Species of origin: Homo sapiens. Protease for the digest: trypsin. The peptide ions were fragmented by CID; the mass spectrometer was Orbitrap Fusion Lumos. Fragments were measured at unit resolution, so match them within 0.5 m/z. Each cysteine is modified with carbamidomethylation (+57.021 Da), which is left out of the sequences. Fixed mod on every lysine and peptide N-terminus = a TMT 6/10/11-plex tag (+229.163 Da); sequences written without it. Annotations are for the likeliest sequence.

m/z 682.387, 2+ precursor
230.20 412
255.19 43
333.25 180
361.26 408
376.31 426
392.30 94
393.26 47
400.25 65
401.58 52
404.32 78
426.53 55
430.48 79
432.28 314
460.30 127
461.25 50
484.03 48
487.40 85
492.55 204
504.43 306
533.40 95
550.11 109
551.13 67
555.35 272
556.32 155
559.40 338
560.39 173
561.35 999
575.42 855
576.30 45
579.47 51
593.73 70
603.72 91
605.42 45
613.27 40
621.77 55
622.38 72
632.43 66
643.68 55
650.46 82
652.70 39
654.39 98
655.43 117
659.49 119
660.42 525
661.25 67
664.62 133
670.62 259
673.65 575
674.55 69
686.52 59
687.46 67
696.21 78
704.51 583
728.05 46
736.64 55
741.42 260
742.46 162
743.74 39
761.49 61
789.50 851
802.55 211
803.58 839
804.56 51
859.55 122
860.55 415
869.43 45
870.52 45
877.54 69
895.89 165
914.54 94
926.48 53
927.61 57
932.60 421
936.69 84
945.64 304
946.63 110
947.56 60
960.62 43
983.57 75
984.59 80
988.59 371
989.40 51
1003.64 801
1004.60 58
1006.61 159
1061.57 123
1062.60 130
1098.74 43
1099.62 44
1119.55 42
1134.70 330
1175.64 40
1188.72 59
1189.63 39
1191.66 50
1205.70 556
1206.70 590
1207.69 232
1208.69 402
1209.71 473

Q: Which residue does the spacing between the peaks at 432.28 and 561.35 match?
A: The observed gap, 129.07, agrees with the residue mass of glutamate (E), 129.04.

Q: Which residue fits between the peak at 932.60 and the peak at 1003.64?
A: Gap 71.04: alanine (A), residue mass 71.04.

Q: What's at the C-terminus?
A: K = lysine.

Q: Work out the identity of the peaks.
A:
m/z 376.31: y1 +K
m/z 504.43: y2 +Q
m/z 575.42: y3 +A
m/z 704.51: y4 +E
m/z 803.58: y5 +V
m/z 932.60: y6 +E
m/z 1003.64: y7 +A
m/z 361.26: b1 +M
m/z 432.28: b2 +A
m/z 561.35: b3 +E
m/z 660.42: b4 +V
m/z 789.50: b5 +E
m/z 860.55: b6 +A
m/z 988.59: b7 +Q
m/z 487.40: y2-NH3
m/z 686.52: y4-H2O
m/z 687.46: y4-NH3
m/z 914.54: y6-H2O
m/z 333.25: a1
m/z 404.32: a2
m/z 533.40: a3
m/z 632.43: a4
m/z 761.49: a5
m/z 960.62: a7
m/z 673.65: parent-H2O++
m/z 576.30: y3 M+1
m/z 661.25: b4 M+1
m/z 804.56: y5 M+1
m/z 989.40: b7 M+1
m/z 1004.60: y7 M+1

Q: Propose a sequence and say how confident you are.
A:
1. MAEVEAQK | 99%

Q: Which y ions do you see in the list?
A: y1, y2, y3, y4, y5, y6 and y7.

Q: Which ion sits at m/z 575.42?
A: The peak at m/z 575.42 is the ion y3, which here means the last 3 residues (AQK), charge 1+.

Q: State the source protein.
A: Targeting protein for Xklp2 (TPX2, Q9ULW0), residues 678 to 685.